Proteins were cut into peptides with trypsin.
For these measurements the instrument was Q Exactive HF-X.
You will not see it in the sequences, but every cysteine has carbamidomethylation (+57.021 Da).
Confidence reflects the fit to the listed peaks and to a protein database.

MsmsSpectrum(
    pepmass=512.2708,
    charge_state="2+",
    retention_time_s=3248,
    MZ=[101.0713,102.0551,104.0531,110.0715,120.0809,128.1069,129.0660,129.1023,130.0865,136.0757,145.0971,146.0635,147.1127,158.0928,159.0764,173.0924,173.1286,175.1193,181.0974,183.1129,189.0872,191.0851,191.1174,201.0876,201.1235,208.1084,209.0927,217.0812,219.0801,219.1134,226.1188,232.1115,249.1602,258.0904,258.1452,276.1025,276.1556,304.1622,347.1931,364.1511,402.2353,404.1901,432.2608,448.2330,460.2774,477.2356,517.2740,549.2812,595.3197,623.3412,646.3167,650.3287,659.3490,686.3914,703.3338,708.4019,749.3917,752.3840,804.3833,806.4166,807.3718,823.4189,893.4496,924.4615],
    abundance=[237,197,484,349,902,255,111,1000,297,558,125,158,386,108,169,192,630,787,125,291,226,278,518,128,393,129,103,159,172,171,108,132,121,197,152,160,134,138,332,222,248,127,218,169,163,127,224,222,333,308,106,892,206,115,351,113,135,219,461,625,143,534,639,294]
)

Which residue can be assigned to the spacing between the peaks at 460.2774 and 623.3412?
Difference 163.0638, in line with tyrosine (Y) (residue mass 163.0633).

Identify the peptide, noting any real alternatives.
{"VTAEYLAEK": "very high"}

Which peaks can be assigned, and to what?
ion	m/z
imm E	102.0551
y(1)-H2O	129.1023
y(1)-NH3	130.0865
imm Y	136.0757
y(1)	147.1127
a(2)	173.1286
b(2)-H2O	183.1129
b(2)	201.1235
y(2)-H2O	258.1452
y(2)	276.1556
y(3)	347.1931
int(AEY)	364.1511
y(4)	460.2774
int(AEYL)	477.2356
y(5)	623.3412
y(6)	752.3840
y(7)	823.4189
y(8)	924.4615
Probably co-isolated: MSGVTTCLR/2 at m/z 512.75, with y(1) 175.1193, b(2) 219.0801, b(3) 276.1025, y(3) 448.2330, y(4) 549.2812, y(5) 650.3287, y(7) 806.4166, y(8) 893.4496